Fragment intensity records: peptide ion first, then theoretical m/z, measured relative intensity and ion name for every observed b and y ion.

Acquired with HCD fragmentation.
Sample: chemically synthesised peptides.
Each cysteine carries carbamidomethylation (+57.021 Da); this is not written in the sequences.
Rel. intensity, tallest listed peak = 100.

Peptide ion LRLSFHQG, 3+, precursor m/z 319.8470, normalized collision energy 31
204.098 16 y2
235.658 4 b4++
270.192 100 b2
341.157 33 y3
383.277 16 b3
470.309 18 b4
488.225 8 y4
575.257 6 y5
617.377 16 b5

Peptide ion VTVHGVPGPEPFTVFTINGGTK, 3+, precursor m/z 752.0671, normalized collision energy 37
147.113 15 y1
201.123 13 b2
248.160 6 y2
305.182 6 y3
362.203 26 y4
374.211 4 b8++
422.737 5 b9++
437.251 11 b4
476.246 55 y5
494.272 62 b5
589.330 26 y6
593.341 100 b6
641.346 4 y12++
690.378 42 y7
747.415 50 b8
837.446 64 y8
936.515 22 y9
973.510 38 b10
975.510 3 b19++
1037.563 24 y10
1184.631 8 y11
1281.684 10 y12

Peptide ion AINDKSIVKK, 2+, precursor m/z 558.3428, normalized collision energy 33
147.113 100 y1
185.128 40 b2
275.208 35 y2
299.171 9 b3
374.276 17 y3
414.198 13 b4
466.282 53 y8++
522.824 13 y9++
542.293 13 b5
574.392 25 y5
629.325 14 b6
702.487 20 y6
742.409 17 b7
817.514 32 y7
841.478 28 b8
931.557 98 y8

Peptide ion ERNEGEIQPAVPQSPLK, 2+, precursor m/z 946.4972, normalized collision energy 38
147.113 30 y1
260.197 15 y2
286.151 3 b2
357.250 82 y3
444.282 57 y4
478.725 12 b8++
527.252 4 b9++
529.237 14 b4
572.340 3 y5
586.258 3 b5
669.393 100 y6
715.301 32 b6
768.461 4 y7
828.385 15 b7
936.551 18 y9
956.443 59 b8
1124.533 33 b10
1223.601 68 b11
1448.713 3 b13